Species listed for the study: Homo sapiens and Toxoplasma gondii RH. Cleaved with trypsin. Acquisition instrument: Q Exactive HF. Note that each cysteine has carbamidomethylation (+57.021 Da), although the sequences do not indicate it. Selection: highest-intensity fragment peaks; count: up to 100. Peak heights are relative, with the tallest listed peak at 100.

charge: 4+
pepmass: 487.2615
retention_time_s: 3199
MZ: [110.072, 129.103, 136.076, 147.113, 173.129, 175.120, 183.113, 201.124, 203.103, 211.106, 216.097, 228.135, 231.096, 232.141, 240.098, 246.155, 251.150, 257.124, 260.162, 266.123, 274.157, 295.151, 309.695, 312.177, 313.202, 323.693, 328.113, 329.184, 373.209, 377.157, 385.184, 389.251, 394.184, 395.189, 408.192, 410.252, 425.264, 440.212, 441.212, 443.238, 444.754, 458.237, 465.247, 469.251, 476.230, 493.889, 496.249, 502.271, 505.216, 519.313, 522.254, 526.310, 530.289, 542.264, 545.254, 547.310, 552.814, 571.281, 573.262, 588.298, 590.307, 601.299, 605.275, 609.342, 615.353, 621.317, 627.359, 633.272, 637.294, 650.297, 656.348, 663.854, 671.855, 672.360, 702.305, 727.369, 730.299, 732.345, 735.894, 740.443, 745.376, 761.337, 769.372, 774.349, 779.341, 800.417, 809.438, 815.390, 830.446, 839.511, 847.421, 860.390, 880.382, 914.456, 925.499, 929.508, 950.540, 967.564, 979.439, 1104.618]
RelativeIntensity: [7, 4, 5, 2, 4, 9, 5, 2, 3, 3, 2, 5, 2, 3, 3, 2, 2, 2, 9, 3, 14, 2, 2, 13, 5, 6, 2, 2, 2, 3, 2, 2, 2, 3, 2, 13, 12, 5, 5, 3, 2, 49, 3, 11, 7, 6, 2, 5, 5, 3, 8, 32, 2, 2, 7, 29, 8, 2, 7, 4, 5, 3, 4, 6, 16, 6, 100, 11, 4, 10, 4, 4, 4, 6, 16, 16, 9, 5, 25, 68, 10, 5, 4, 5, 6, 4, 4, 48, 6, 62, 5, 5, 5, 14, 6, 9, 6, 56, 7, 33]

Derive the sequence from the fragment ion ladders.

Precursor neutral mass is 1945.017 Da (m/z 487.2615, charge state 4+).

Stepping through the y ions from the C-terminus, beginning from water plus a proton (19.018):
y1 175.120: +156.102 = R
y2 312.177: +137.057 = H
y3 425.264: +113.087 = L/I
y4 526.310: +101.046 = T
y5 627.359: +101.049 = T
y6 740.443: +113.084 = L/I
y7 839.511: +99.068 = V
y8 967.564: +128.053 = Q
y9 1104.618: +137.054 = H
What remains between the final y ion and the whole peptide (MH+)? 841.41 = a gap that this step does not resolve

b ions, from the N-terminus, starting at a proton (1.007):
b2 228.135: +227.128 = a gap that could be A + R, or L/I + N, or Q + V
b3 329.184: +101.049 = T

Between the cleavages of b 329.184 and y 1104.618, by the precursor mass: 513.23 = a gap that this step does not resolve

Putting the steps together: <227.128>T<513.23>HQVLTTLHR. This is not a full sequence. L = Leu or Ile.

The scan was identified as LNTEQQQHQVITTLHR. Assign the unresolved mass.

LN weighs 227.127, for the gap of 227.128.
EQQQ weighs 513.218, for the gap of 513.23.
Peptide mass: 1945.013 Da (calculated).

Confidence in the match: 0.99
Marked peaks: 175.120 = y1, 312.177 = y2, 425.264 = y3, 526.310 = y4, 627.359 = y5, 740.443 = y6, 839.511 = y7, 967.564 = y8, 1104.618 = y9, 552.814 = y9(2+), 809.438 = y13(2+), 228.135 = b2, 329.184 = b3, 295.151 = y2-17, 609.342 = y5-18, 950.540 = y8-17, 672.360 = y11-17(2+), 735.894 = y12-18(2+), 800.417 = y13-18(2+), 211.106 = b2-17, 440.212 = b4-18, 545.254 = b9-18(2+), 203.103 = internal-TT, 216.097 = internal-NT, 231.096 = internal-TE, 251.150 = internal-LH, 257.124 = internal-QQ, 266.123 = internal-QH, 385.184 = internal-QQQ, 394.184 = internal-QQH, 110.072 = immonium H
Further peaks fit a co-eluting peptide: TVASGIVTKPMPEK (3+, m/z 486.61): 147.113 = y1, 201.124 = b2, 373.209 = y3, 601.299 = y5, 830.446 = y7, 929.508 = y8